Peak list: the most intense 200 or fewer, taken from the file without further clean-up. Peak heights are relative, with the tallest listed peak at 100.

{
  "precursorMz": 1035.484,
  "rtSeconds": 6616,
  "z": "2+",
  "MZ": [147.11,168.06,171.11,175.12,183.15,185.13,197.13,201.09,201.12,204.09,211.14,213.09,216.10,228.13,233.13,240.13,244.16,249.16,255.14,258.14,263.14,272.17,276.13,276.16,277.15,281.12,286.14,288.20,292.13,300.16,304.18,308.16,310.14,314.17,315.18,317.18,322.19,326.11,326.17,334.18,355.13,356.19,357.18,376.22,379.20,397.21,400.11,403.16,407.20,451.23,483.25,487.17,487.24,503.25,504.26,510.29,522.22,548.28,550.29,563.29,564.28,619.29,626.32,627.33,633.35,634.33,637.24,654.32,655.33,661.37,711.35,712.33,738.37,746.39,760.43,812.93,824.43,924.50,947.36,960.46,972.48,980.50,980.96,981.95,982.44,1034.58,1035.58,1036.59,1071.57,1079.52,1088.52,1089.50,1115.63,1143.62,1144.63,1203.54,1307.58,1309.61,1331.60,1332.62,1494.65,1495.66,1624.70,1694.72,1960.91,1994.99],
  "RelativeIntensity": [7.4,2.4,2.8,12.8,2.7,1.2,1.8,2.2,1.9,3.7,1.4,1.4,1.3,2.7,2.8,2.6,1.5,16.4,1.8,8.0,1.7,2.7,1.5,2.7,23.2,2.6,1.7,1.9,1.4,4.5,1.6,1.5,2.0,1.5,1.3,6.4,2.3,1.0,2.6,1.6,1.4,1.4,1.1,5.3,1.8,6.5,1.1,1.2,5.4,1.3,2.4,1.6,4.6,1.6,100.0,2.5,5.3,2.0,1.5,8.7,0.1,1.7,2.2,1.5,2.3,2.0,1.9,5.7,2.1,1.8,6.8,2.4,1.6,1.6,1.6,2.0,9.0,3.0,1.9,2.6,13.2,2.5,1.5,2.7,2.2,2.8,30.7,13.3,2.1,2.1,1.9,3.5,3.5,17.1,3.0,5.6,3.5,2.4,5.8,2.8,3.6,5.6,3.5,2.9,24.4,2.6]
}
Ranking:
#1 LYVAEYQNENNLDPMTR: confident, 99%
Elemental formula: C89H136N24O31S
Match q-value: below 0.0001
Source protein: RNA helicase (A0A3Q0KVF3)
Location: 412-428
Order not shown by the fragments: L1-Y2, A4-E5, N10-L12, P14-M15
Fragment matches: 171.11 VA internal, 175.12 y1+, 201.09 AE internal, 213.09 DP internal, 228.13 NL internal, 249.16 a2+, 263.14 YV internal, 276.16 y2+, 277.15 b2+, 292.13 YQ internal, 300.16 VAE internal, 326.17 LDP internal, 376.22 b3+, 487.24 y4-NH3+, 504.26 y4+, 619.29 y5+, 960.46 y8+, 1089.50 y9+, 1203.54 y10+, 1331.60 y11+, 1494.65 y12+, 1495.66 y12+ iso1, 1694.72 y14+

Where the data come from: Organism: Schistosoma mansoni. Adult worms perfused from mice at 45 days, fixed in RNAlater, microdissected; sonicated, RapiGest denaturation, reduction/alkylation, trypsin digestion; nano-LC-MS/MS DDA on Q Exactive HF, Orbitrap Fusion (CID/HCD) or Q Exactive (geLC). Conditions of this sample: material: male posterior third (back end); time: adult, 45 days after mouse infection; sex: male. Protein cleavage by trypsin.